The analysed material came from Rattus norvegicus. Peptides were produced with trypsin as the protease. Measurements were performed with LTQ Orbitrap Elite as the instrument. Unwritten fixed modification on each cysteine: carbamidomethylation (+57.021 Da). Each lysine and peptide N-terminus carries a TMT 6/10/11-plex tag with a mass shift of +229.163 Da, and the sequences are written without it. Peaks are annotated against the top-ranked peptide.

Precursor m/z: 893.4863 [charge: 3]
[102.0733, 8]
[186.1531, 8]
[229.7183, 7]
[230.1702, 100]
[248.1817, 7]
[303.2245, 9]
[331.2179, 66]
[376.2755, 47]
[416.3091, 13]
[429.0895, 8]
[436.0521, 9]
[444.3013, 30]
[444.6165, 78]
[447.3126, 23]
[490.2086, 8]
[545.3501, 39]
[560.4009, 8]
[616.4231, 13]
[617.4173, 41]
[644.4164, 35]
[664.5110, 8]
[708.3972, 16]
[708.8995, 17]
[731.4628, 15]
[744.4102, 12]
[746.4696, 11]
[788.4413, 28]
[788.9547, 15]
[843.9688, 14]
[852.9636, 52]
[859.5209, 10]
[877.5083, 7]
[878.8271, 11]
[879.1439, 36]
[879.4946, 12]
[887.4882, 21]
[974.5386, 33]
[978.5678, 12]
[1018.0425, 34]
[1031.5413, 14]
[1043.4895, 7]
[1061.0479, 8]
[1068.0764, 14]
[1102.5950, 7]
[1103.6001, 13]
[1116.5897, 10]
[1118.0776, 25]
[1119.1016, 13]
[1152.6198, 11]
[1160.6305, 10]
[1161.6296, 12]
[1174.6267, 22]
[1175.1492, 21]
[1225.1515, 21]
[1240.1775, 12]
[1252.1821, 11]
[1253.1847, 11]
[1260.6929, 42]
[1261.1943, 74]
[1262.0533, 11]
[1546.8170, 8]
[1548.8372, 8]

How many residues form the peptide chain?
The peptide is 21 residues long.

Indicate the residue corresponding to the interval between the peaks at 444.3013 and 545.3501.
The two peaks differ by 101.0488; this matches threonine (T), residue mass 101.0477.

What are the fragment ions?
y1 = 376.2755; y2 = 447.3126; y3 = 560.4009; y4 = 617.4173; y5 = 746.4696; y6 = 877.5083; y7 = 978.5678; y13^2 = 788.4413; y14^2 = 852.9636; y19^2 = 1118.0776; y20^2 = 1174.6267; b1 = 331.2179; b2 = 444.3013; b3 = 545.3501; b4 = 644.4164; b5 = 731.4628; b6 = 859.5209; b7 = 974.5386; b8 = 1103.6001; b11^2 = 708.3972; b19^2 = 1116.5897; y14-18^2 = 843.9688; a1 = 303.2245; a2 = 416.3091; a4 = 616.4231; parent-18^3 = 887.4882; intact tag = 230.1702; b11^2 M+1 = 708.8995

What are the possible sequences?
TITVSQDEGVRPSTTMEGLAK
Certainty: almost certain, 99%
Other candidates: -

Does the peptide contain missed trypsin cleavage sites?
The peptide contains none.

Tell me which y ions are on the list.
y1, y2, y3, y4, y5, y6, y7, y13, y14, y19 and y20.

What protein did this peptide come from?
3-ketoacyl-CoA thiolase A, peroxisomal (Acaa1a, P21775), residues 249 to 269 (not unique: other genes encoding it, 2).

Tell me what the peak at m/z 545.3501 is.
The identity of the m/z 545.3501 peak is b3: the first 3 residues (TIT), charge 1+.